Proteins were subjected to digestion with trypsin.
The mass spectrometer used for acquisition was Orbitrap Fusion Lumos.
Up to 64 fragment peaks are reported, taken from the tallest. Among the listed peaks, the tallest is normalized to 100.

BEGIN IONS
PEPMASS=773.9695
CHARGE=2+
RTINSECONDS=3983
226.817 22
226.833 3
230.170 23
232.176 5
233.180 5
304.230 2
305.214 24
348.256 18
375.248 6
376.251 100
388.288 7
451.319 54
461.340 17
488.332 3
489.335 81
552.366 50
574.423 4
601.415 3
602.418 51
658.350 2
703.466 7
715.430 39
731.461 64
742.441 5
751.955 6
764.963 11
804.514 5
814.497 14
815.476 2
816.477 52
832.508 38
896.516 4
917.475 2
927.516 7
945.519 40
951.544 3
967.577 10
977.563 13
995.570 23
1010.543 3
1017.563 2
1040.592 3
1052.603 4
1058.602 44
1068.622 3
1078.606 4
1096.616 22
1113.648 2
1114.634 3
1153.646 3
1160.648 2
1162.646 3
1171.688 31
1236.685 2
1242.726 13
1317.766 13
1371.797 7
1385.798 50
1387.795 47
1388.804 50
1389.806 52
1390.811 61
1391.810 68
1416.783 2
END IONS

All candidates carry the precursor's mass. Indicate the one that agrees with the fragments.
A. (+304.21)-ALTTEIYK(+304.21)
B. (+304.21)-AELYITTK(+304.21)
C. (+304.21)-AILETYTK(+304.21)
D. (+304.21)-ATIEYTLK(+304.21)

Option C: (+304.21)-AILETYTK(+304.21). Matched fragment ions of the b and y series: 6 for A, 6 for B, 14 for C and 4 for D.

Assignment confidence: 99%
What each peak is: 451.319 is y1, 552.366 is y2, 715.430 is y3, 816.477 is y4, 945.519 is y5, 1058.602 is y6, 1171.688 is y7, 376.251 is b1, 489.335 is b2, 602.418 is b3, 731.461 is b4, 832.508 is b5, 995.570 is b6, 1096.616 is b7, 927.516 is y5-H2O, 1040.592 is y6-H2O, 814.497 is b5-H2O, 977.563 is b6-H2O, 1078.606 is b7-H2O, 348.256 is a1, 461.340 is a2, 574.423 is a3, 703.466 is a4, 804.514 is a5, 967.577 is a6, 1068.622 is a7, 764.963 is prec-H2O^2, 305.214 is tag ion